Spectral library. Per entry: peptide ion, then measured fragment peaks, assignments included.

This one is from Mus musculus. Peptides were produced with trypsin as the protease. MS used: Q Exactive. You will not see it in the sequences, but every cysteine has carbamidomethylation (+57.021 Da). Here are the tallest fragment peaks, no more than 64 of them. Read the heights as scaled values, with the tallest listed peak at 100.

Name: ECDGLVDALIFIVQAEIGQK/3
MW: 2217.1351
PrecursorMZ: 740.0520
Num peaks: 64
103.04 10
104.07 5
109.03 4
111.04 12
113.06 6
117.09 3
120.08 22 imm. F
131.07 11
133.09 100
136.08 4
137.06 7
147.11 3 y1
153.05 4
155.07 8
158.08 3
171.14 14
175.10 5
177.11 28
195.12 5
199.10 4
199.13 5
201.12 5
209.15 3
213.15 6
228.13 4
231.14 4
233.16 7
239.15 4
243.12 4
261.16 6
269.00 5
275.16 4
283.17 6
286.14 3 int DGL
287.15 5
299.06 3
314.17 3 int AEI
325.03 7
327.20 4
331.17 3
332.19 12 y3
375.20 3
419.23 4
444.12 8 b4-H2O
445.28 10 y4
557.20 7 b5-H2O
574.32 5 y5
575.21 3 b5
628.34 6
645.35 11 y6
656.27 3 b6-H2O
705.39 4
755.40 3 y7-H2O
756.38 7 y7-NH3
773.41 11 y7
789.31 3 b7
842.33 5 b8-H2O
860.34 9 b8
872.48 19 y8
973.42 9 b9
985.57 8 y9
1086.51 4 b10
1132.63 10 y10
1155.61 3
Reliability: 99%